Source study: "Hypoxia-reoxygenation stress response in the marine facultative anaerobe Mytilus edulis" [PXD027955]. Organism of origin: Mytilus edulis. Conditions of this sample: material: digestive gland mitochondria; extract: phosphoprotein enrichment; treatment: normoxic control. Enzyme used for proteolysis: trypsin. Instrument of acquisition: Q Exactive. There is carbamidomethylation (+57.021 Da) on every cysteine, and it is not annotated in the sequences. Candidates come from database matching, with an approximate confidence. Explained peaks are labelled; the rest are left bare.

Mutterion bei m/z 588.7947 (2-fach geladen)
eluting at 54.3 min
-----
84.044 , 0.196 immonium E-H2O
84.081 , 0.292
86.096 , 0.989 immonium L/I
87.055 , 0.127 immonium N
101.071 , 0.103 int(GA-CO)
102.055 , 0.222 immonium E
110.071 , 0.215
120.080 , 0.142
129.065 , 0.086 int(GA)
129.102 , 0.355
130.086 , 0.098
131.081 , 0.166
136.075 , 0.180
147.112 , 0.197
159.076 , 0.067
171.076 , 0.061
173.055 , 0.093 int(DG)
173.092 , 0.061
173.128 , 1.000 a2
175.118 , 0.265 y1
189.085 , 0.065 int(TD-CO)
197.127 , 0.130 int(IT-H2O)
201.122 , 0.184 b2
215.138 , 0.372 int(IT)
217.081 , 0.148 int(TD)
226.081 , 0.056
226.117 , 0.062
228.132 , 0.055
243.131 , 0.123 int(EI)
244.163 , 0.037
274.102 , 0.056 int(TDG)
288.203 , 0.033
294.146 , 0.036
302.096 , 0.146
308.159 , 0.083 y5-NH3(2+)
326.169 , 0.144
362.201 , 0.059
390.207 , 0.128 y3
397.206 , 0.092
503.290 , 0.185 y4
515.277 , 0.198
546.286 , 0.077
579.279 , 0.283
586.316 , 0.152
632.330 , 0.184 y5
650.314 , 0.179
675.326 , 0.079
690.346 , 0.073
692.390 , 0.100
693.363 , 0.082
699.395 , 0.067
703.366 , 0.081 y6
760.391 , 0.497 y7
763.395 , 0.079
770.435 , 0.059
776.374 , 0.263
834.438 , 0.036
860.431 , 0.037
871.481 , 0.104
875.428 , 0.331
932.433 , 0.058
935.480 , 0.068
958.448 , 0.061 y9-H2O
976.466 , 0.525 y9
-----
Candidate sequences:
#1 SITDGAEITNR (99%)
Cleavages seen: 7 of 10
Protein match: Guanylate cyclase (MEDL_48996, A0A8S3TZ56)
Position in protein: 357-367
Precursor neutral mass: 1175.575 Da